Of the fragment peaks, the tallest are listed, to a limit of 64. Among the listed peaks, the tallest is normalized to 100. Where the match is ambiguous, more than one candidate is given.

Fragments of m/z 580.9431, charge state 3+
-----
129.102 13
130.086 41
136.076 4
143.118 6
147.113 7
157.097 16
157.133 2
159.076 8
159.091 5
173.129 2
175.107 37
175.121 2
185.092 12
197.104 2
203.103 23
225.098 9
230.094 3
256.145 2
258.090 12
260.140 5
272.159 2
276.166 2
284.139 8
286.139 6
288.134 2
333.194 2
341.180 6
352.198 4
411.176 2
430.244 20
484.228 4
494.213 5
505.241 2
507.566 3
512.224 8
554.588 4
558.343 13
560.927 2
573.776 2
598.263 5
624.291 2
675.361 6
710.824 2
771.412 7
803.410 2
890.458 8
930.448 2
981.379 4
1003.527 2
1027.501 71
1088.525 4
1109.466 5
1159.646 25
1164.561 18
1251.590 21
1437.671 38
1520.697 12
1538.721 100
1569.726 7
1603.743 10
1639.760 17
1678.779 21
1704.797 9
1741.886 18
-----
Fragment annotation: y1 147.113; y2 333.194; y3 430.244; y4 558.343; y7 930.448; y8 1027.501; y9 1164.561; y10 1251.590; y11 1437.671; y12 1538.721; y13 1639.760; b2 203.103; y1-18 129.102; y1-17 130.086; y9-18^2+ 573.776; y11-17^2+ 710.824; y12-18 1520.697; b2-18 185.092; b3-18 286.139; a2 175.107; int SH-28 197.104; int SH 225.098; int PC[Carbamidomethyl]-28 230.094; int PW-28 256.145; int PC[Carbamidomethyl] 258.090; int TW-28 260.140; int PW 284.139; int TW 288.134; int PDK 341.180; int WSH 411.176; int TWSH 512.224; int PC[Carbamidomethyl]PDK 598.263; imm. W 159.091
Match: TTTWSHPC[Carbamidomethyl]PDKPWK
Posterior probability: 0.99
Alternatives: -
Chemical formula: C79H113N21O22S
Precursor error: -0.9 ppm
Bond coverage: 11 of 13
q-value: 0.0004
Residues the ladder does not order: C8-D10

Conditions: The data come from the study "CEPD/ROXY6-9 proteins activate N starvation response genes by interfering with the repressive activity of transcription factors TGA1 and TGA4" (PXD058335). The sample comes from Arabidopsis thaliana. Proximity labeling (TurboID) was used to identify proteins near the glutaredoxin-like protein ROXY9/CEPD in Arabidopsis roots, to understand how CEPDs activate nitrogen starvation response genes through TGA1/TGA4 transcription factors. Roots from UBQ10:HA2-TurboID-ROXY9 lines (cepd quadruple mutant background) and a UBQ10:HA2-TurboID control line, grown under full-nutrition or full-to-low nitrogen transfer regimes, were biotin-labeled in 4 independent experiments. Enzymatic digestion was performed using trypsin. The instrument was Q Exactive HF. Fragment m/z values are singly charged equivalents where a charge could be assigned, and as recorded otherwise.